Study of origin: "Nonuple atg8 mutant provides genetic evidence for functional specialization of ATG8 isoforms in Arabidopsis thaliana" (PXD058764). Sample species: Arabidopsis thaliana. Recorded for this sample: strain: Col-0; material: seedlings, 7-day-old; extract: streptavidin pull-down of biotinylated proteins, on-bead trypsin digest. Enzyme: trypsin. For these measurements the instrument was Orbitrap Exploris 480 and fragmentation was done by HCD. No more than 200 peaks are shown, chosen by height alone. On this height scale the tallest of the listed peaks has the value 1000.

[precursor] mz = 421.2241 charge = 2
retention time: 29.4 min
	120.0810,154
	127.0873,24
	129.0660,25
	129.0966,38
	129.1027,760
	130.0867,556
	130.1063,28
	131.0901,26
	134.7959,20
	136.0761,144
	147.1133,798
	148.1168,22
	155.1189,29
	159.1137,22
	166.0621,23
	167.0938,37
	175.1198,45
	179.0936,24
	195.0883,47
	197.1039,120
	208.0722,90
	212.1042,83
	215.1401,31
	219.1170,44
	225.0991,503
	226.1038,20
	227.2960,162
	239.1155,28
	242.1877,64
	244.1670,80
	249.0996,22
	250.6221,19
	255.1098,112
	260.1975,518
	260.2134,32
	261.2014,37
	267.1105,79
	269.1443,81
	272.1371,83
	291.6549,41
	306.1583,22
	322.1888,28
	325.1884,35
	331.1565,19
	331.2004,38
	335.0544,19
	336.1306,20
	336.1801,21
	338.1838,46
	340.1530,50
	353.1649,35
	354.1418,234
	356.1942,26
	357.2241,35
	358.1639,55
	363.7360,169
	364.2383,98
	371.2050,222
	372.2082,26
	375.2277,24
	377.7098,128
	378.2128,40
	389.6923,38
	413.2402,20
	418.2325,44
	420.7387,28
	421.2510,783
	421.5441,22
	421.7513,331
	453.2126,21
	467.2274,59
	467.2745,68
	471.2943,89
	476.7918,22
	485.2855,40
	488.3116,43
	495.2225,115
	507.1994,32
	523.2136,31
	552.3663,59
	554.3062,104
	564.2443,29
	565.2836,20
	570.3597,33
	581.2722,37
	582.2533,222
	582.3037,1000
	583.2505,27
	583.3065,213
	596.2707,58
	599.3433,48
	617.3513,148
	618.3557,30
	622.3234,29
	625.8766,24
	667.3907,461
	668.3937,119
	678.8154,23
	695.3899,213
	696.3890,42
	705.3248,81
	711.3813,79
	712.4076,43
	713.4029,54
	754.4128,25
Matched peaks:
| m/z | ion |
|---|---|
| 147.1133 | y1 +K |
| 260.1975 | y2 +L |
| 375.2277 | y3 +D |
| 488.3116 | y4 +L |
| 617.3513 | y5 +E |
| 754.4128 | y6 +H |
| 377.7098 | y6++ |
| 225.0991 | b2 +SH |
| 354.1418 | b3 +E |
| 467.2274 | b4 +L |
| 582.2533 | b5 +D |
| 129.1027 | y1-H2O |
| 130.0867 | y1-NH3 |
| 242.1877 | y2-H2O |
| 599.3433 | y5-H2O |
| 336.1306 | b3-H2O |
| 564.2443 | b5-H2O |
| 197.1039 | a2 |
| 340.1530 | int. ELD-H2O |
| 358.1639 | int. ELD |
| 495.2225 | int. HELD |
| 130.1063 | y1-H2O isotope |
| 131.0901 | y1-NH3 isotope |
| 148.1168 | y1 isotope |
| 226.1038 | b2 isotope |
| 261.2014 | y2 isotope |
| 378.2128 | y6++ isotope |
| 618.3557 | y5 isotope |
Proposed sequence: SHELDLK
Estimated probability: 0.99
Molecular formula: C36H60N10O13
Share of listed intensity explained: 41%
Backbone bonds with an ion: 6 of 6
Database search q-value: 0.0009
Measured neutral mass: 840.434 Da